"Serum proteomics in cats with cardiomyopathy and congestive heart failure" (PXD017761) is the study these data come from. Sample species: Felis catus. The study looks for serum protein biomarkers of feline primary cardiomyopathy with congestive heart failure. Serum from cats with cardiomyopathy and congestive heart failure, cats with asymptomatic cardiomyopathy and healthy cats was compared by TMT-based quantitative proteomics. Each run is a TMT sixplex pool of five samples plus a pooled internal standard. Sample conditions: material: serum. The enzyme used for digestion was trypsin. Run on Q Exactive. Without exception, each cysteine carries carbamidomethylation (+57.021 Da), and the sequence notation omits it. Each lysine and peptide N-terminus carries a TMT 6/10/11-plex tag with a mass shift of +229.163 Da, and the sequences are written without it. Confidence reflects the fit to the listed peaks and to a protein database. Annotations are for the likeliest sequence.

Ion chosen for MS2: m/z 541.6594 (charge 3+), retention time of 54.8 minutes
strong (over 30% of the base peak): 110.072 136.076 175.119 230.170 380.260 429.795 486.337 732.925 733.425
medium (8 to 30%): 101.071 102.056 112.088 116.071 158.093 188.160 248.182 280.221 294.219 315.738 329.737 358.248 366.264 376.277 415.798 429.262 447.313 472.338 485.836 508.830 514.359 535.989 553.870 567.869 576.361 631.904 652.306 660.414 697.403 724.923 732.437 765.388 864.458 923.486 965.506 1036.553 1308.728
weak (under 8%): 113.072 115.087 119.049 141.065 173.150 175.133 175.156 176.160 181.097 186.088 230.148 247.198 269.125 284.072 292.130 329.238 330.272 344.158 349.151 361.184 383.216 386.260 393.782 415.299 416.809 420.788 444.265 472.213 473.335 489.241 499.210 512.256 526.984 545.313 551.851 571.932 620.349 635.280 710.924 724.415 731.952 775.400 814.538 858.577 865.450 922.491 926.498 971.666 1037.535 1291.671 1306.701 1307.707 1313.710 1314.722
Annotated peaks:
mz,ion
175.119,y1
361.184,y3
181.097,y3(2+)
489.241,y4
652.306,y5
765.388,y6
864.458,y7
965.506,y8
1036.553,y9
294.219,b1(2+)
329.737,b2(2+)
380.260,b3(2+)
858.577,b4
429.795,b4(2+)
971.666,b5
486.337,b5(2+)
567.869,b6(2+)
631.904,b7(2+)
660.414,b8(2+)
724.923,b9(2+)
158.093,y1-NH3
344.158,y3-NH3
472.213,y4-NH3
635.280,y5-NH3
420.788,b4-H2O(2+)
535.989,precursor-NH3(3+)
349.151,internal YQG
101.071,Q immonium
102.056,E immonium
112.088,R-NH3 immonium
136.076,Y immonium
230.170,intact tag
First choice: KATVLYQGER
Est. probability: 99%
Modifications: only the fixed ones; Formula: C67[13C]8H125N17[15N]2O20; Precursor error: +0.4 ppm; Bond coverage: 9 of 9; Protein: Beta-2-glycoprotein 1 (APOH, A0ABI7X0V5); Taxon: Felis catus; Order not shown by the fragments: none